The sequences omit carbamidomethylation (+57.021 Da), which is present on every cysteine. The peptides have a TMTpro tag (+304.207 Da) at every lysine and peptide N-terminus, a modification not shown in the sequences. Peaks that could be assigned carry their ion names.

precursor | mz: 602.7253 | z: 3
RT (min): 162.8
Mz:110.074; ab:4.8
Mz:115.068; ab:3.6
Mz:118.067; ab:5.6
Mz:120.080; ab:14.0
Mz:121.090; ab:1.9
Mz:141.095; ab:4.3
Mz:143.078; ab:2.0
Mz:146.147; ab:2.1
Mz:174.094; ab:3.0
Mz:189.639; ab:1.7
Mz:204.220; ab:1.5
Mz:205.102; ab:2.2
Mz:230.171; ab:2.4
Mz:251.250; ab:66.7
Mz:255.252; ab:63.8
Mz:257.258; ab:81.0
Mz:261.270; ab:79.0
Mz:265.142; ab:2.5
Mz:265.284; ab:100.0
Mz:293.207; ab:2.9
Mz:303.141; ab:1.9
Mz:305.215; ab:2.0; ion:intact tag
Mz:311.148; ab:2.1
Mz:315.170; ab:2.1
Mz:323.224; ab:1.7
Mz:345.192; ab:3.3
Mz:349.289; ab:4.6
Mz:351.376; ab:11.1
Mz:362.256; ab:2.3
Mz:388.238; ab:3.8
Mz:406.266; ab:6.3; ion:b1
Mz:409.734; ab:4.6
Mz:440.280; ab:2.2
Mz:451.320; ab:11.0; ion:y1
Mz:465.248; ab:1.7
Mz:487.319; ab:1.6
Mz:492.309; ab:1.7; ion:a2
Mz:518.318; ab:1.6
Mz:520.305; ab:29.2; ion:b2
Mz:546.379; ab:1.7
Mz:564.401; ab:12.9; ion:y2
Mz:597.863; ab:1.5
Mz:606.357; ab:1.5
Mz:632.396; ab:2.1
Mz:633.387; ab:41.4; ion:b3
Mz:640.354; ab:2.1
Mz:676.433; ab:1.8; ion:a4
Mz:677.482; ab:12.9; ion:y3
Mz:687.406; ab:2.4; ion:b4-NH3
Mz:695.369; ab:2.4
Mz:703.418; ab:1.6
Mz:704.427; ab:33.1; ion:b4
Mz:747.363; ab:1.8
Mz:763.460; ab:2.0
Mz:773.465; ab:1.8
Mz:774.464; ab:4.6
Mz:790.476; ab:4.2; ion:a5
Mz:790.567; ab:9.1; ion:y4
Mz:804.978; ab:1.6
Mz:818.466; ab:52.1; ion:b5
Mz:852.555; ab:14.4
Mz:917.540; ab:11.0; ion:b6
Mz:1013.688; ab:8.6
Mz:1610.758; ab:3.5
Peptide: TNLANVVLLLK
Assignment confidence: 99%
Mods: only the fixed ones | Calculated mass: 1805.1636 Da | Precursor mass error: -5.2 ppm | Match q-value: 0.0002 | From protein: Pre-mRNA-splicing factor ATP-dependent RNA helicase PRP16 (Dhx38, G3HAH5) | Location: 889-899 | Species: Cricetulus griseus | Precursor neutral mass: 1805.154 Da | Order not fixed by the main ion series: none

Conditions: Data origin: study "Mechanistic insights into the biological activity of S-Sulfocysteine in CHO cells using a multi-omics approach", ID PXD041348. The material is from Cricetulus griseus. Digestion protease: trypsin. The instrument used was timsTOF Pro.